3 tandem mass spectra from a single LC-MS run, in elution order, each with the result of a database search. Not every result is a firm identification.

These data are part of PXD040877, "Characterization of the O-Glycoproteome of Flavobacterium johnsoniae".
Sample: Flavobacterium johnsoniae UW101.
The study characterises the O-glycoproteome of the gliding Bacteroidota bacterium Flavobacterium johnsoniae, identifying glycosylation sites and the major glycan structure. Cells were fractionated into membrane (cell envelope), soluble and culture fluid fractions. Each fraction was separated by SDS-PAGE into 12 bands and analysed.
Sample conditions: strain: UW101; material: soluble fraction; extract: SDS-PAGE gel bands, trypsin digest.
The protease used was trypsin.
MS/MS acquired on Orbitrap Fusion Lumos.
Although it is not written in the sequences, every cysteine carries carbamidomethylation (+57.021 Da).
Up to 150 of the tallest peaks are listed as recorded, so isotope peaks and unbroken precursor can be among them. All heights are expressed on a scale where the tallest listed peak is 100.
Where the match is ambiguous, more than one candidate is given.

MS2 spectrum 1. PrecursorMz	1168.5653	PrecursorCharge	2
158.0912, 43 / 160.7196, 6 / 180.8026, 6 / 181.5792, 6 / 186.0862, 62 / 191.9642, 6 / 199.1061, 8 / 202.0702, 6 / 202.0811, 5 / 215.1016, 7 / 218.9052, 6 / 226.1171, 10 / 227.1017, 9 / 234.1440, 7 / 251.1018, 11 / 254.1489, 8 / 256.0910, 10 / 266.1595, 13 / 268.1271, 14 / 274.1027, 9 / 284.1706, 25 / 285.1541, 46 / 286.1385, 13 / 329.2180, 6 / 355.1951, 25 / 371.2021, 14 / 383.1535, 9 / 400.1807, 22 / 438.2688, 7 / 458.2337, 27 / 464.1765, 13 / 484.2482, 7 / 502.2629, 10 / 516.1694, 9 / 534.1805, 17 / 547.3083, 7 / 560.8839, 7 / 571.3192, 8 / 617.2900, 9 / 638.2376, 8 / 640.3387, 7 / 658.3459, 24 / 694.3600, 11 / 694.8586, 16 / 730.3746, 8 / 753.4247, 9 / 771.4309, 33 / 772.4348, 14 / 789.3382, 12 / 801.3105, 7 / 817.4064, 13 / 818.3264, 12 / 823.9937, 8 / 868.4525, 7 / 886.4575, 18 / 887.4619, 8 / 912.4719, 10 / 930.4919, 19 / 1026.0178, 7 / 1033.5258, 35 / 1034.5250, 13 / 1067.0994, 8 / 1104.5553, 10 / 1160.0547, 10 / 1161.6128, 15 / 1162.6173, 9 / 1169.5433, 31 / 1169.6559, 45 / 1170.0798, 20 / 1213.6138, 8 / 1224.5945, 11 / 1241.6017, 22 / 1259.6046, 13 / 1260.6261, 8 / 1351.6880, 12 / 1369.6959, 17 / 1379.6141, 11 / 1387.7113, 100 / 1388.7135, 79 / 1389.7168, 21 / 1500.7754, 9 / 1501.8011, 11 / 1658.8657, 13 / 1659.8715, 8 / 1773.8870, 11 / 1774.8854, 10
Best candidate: NAVDYN(+0.98)GTIPEKFDLSISSHK
Certainty: 90%
PTMs: deamidation on N6; Theoretical neutral mass: 2335.1332 Da; Protein: Candidate alpha,alpha-trehalase Glycoside hydrolase family 37 (Fjoh_1262, A5FKH1); Measured neutral mass: 2335.116 Da
Fragment matches: 284.1706 = y2+, 371.2021 = y3+, 458.2337 = y4+, 571.3192 = y5+, 658.3459 = y6+, 771.4309 = y7+, 886.4575 = y8+, 1033.5258 = y9+, 1161.6128 = y10+, 1387.7113 = y12+, 694.3600 = y12++, 1658.8657 = y15+, 1773.8870 = y16+, 186.0862 = b2+, 285.1541 = b3+, 400.1807 = b4+, 266.1595 = y2-H2O+, 640.3387 = y6-H2O+, 753.4247 = y7-H2O+, 868.4525 = y8-H2O+, 1369.6959 = y12-H2O+, 268.1271 = b3-NH3+, 383.1535 = b4-NH3+, 818.3264 = b8-H2O+, 158.0912 = a2+, 1160.0547 = precursor-NH3++, 199.1061 = int(PE-CO), 215.1016 = int(VD), 227.1017 = int(PE), 256.0910 = int(N(+0.98)GT-H2O), 274.1027 = int(N(+0.98)GT), 286.1385 = int(AVD), 355.1951 = int(PEK), 502.2629 = int(PEKF), 617.2900 = int(PEKFD), 730.3746 = int(PEKFDL), 694.8586 = y12++ isotope, 772.4348 = y7+ isotope, 887.4619 = y8+ isotope, 1034.5250 = y9+ isotope, 1162.6173 = y10+ isotope, 1388.7135 = y12+ isotope, 1389.7168 = y12+ 2nd isotope, 1659.8715 = y15+ isotope, 1774.8854 = y16+ isotope

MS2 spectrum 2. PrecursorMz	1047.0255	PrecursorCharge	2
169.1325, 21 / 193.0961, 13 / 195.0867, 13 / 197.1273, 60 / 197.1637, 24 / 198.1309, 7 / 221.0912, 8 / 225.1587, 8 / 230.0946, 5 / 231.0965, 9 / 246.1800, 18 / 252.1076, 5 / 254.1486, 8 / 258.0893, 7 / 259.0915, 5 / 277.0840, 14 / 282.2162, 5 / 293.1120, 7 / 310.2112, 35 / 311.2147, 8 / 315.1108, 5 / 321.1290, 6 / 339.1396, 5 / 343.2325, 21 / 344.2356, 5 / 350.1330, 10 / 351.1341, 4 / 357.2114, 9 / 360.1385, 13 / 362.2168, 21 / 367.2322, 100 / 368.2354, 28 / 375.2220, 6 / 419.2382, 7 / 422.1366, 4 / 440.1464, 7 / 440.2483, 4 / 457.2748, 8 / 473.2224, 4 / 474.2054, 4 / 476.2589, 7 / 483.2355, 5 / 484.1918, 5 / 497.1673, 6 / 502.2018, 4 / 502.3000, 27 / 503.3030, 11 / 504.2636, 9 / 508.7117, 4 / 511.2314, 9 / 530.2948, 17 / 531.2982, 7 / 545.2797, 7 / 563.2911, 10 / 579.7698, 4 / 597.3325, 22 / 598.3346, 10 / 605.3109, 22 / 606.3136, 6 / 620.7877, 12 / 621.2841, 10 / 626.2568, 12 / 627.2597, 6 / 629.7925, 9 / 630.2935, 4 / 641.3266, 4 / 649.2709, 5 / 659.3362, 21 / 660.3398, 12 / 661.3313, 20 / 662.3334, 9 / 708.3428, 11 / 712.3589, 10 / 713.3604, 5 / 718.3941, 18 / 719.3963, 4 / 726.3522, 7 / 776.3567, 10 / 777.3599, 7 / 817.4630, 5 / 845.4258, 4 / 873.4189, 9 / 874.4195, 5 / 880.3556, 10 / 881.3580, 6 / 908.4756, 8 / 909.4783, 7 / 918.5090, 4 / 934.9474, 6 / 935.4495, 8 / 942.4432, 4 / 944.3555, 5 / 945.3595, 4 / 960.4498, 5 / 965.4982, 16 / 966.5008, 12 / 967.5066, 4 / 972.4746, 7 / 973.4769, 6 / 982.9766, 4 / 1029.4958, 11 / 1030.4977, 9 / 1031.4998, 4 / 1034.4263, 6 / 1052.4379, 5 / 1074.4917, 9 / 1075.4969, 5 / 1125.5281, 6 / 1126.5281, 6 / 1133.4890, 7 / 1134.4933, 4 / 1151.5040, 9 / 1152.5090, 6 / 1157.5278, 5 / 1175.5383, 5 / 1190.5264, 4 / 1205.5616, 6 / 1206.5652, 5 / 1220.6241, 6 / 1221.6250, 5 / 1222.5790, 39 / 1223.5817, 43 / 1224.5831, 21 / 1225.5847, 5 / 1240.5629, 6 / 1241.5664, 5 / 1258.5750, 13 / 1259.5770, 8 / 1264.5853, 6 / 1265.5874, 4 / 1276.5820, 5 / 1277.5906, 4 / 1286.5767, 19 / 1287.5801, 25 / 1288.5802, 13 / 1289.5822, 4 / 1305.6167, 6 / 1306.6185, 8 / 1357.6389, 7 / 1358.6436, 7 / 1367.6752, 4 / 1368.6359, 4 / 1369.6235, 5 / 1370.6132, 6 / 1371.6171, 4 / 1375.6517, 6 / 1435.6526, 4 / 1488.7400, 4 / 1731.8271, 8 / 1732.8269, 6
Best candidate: (+26.02)-VVHGGSYFSNTTVITEEVK
Certainty: 60%
Runners-up: something unlisted [40%]
Measured neutral mass: 2092.036 Da
Fragment matches: 246.1800 = y2+, 375.2220 = y3+, 504.2636 = y4+, 605.3109 = y5+, 718.3941 = y6+, 817.4630 = y7+, 918.5090 = y8+, 1220.6241 = y11+, 1731.8271 = y16+, 934.9474 = y17++, 225.1587 = b2+, 362.2168 = b3+, 419.2382 = b4+, 476.2589 = b5+, 563.2911 = b6+, 726.3522 = b7+, 873.4189 = b8+, 960.4498 = b9+, 1074.4917 = b10+, 1175.5383 = b11+, 1276.5820 = b12+, 1375.6517 = b13+, 1488.7400 = b14+, 357.2114 = y3-H2O+, 545.2797 = b6-H2O+, 708.3428 = b7-H2O+, 942.4432 = b9-H2O+, 1157.5278 = b11-H2O+, 1258.5750 = b12-H2O+, 629.7925 = b12-H2O++, 1357.6389 = b13-H2O+, 197.1637 = a2+, 845.4258 = a8+, 252.1076 = int(HGG), 339.1396 = int(HGGS), 360.1385 = int(TEE), 473.2224 = int(ITEE), 606.3136 = y5+ isotope, 630.2935 = b12-H2O++ isotope, 719.3963 = y6+ isotope, 874.4195 = b8+ isotope, 935.4495 = y17++ isotope, 1075.4969 = b10+ isotope, 1221.6250 = y11+ isotope, 1259.5770 = b12-H2O+ isotope, 1277.5906 = b12+ isotope, 1358.6436 = b13-H2O+ isotope, 1732.8269 = y16+ isotope

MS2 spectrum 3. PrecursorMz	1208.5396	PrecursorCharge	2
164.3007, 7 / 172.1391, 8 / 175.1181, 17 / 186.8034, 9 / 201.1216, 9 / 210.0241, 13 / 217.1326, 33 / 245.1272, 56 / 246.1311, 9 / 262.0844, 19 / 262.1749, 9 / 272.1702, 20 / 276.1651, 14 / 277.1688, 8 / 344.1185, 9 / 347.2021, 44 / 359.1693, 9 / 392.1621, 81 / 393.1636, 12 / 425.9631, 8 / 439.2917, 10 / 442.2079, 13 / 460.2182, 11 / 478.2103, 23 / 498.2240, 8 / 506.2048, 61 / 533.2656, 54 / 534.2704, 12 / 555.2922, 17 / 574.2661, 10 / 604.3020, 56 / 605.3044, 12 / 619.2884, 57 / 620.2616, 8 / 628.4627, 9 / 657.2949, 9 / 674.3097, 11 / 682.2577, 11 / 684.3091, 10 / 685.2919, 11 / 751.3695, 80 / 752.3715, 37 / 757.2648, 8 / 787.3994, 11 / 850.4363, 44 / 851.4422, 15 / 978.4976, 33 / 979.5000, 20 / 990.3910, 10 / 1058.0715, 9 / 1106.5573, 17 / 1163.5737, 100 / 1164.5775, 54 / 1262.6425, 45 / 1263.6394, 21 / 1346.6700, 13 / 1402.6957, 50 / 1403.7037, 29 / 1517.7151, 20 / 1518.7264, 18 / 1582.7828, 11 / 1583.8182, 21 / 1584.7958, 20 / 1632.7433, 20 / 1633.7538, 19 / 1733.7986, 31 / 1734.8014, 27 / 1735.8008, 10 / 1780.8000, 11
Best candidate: (+42.01)-FAMNLTDDGM(+15.99)VGQQVFAGEATR
Certainty: 90%
PTMs: acetylation on the N-terminus and oxidation on M10; Theoretical neutral mass: 2415.0835 Da; Protein: 1,4-dihydroxy-2-naphthoyl-CoA synthase (menB, A5FG70); Measured neutral mass: 2415.065 Da
Fragment matches: 175.1181 = y1+, 276.1651 = y2+, 347.2021 = y3+, 533.2656 = y5+, 604.3020 = y6+, 751.3695 = y7+, 850.4363 = y8+, 978.4976 = y9+, 1106.5573 = y10+, 1163.5737 = y11+, 1262.6425 = y12+, 392.1621 = b3+, 506.2048 = b4+, 619.2884 = b5+, 1402.6957 = y14-CH4SO+, 1632.7433 = y16-CH4SO+, 1733.7986 = y17-CH4SO+, 990.3910 = b9-NH3+, 478.2103 = a4+, 460.2182 = int(MNLT), 393.1636 = b3+ isotope, 534.2704 = y5+ isotope, 605.3044 = y6+ isotope, 752.3715 = y7+ isotope, 851.4422 = y8+ isotope, 979.5000 = y9+ isotope, 1164.5775 = y11+ isotope, 1263.6394 = y12+ isotope, 1403.7037 = y14-CH4SO+ isotope, 1633.7538 = y16-CH4SO+ isotope, 1734.8014 = y17-CH4SO+ isotope, 1735.8008 = y17-CH4SO+ 2nd isotope